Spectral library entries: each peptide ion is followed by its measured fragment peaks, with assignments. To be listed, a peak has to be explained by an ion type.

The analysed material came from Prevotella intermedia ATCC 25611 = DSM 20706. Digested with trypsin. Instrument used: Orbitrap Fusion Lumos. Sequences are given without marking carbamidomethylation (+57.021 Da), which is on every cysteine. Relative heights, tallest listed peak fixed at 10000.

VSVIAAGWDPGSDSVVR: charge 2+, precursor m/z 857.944
[157.133, 261](IA-CO internal) [159.091, 578](Imm-W) [175.118, 933](y1) [185.128, 581](IA internal)
[185.164, 415](VI-CO internal) [187.107, 831](b2) [213.159, 286](VI internal) [256.165, 373](IAA internal)
[268.165, 2289](b3-H2O) [282.181, 351](SVI-H2O internal) [284.196, 336](VIA internal) [286.176, 815](b3)
[300.191, 423](SVI internal) [371.229, 568](SVIA internal) [460.288, 1500](y4) [719.366, 265](y7)
[798.402, 373](y8-H2O) [799.401, 410](y8-NH3) [816.420, 10000](y8) [931.446, 995](y9)
[1117.524, 504](y10) [1174.547, 2107](y11) [1245.585, 1449](y12) [1316.620, 1508](y13)
Match probability: 99%

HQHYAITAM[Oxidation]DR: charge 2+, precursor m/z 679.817
[110.071, 5776](Imm-H) [175.119, 3457](y1) [248.114, 3250](b2-H2O) [249.098, 6123](b2-NH3)
[266.125, 8418](b2) [301.129, 903](HY internal) [385.173, 4255](b3-H2O) [403.182, 883](b3)
[429.189, 524](QHY internal) [444.219, 560](y4-CH4SO) [515.258, 782](y9-CH4SO++) [538.252, 815](y9-H2O++)
[545.267, 977](y5-CH4SO) [547.259, 1307](y9++) [602.284, 1727](y10-H2O++) [602.780, 1831](y10-NH3++)
[609.268, 1243](y5) [647.818, 4839](parent-CH4SO++) [658.351, 845](y6-CH4SO) [670.813, 753](parent-H2O++)
[722.353, 1315](y6) [729.390, 3745](y7-CH4SO) [793.387, 2532](y7) [892.453, 4646](y8-CH4SO)
[956.451, 4368](y8) [1029.512, 10000](y9-CH4SO) [1093.510, 5923](y9) [1157.569, 1102](y10-CH4SO)
Match probability: 99%

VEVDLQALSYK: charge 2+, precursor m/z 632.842
[102.055, 679](Imm-E) [129.102, 4619](y1-H2O) [130.086, 1696](y1-NH3) [136.076, 2952](Imm-Y)
[147.113, 2295](y1) [201.124, 7896](a2) [229.119, 10000](b2) [310.176, 1610](y2)
[397.210, 1382](y3) [581.330, 1997](y5) [692.363, 1276](y6-NH3) [709.391, 2419](y6)
[822.473, 2211](y7) [937.500, 6318](y8) [1036.569, 3545](y9)
Match probability: 99%

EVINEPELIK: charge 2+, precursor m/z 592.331
[86.096, 4949](Imm-L/I) [102.055, 502](a1) [129.102, 1384](y1-H2O) [130.086, 876](y1-NH3)
[147.113, 2056](y1) [201.123, 10000](a2) [211.108, 1774](b2-H2O) [216.098, 414](NE-CO internal)
[226.082, 572](NE-H2O internal) [227.103, 1068](EP internal) [228.134, 1968](IN internal) [229.118, 4902](b2)
[244.093, 1176](NE internal) [260.197, 1162](y2) [324.192, 778](b3-H2O) [340.187, 2905](PEL internal)
[357.177, 862](INE internal) [373.281, 1294](y3) [453.271, 1324](PELI internal) [469.230, 346](EPEL internal)
[470.188, 545](NEPE internal) [567.277, 667](b5-H2O) [599.376, 8970](y5) [710.408, 1475](y6-H2O)
[728.419, 2590](y6) [825.436, 1320](y7-NH3) [842.461, 8701](y7) [938.521, 338](y8-NH3)
[955.545, 5190](y8)
Match probability: 99%